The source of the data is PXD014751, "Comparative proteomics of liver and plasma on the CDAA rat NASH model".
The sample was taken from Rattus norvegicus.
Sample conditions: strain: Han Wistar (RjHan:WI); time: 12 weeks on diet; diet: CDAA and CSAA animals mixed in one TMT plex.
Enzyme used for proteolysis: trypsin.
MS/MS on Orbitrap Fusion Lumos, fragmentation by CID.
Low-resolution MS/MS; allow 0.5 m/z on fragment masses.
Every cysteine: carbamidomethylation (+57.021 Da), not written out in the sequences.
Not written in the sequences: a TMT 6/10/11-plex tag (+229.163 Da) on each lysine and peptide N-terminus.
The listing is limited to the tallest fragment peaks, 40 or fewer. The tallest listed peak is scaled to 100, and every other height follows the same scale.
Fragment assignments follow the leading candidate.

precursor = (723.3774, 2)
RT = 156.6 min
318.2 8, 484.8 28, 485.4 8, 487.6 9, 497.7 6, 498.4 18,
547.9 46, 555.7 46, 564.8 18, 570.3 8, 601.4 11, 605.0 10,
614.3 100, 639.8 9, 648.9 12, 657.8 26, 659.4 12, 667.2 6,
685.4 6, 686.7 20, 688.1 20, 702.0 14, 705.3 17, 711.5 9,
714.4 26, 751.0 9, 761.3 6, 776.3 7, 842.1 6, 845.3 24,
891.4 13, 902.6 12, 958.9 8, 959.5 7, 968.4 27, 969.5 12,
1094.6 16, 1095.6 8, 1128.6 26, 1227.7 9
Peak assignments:
318.2 y3 +VSL
601.4 y6 +PSV
761.3 y7 +C
685.4 b4
845.3 b5 +C
1128.6 b8 +PSV
1227.7 b9 +V
667.2 b4-H2O
714.4 parent-H2O 2+
ID: TPEQCPSVVSL
P(correct): 0.80
Runners-up: other, probability 0.20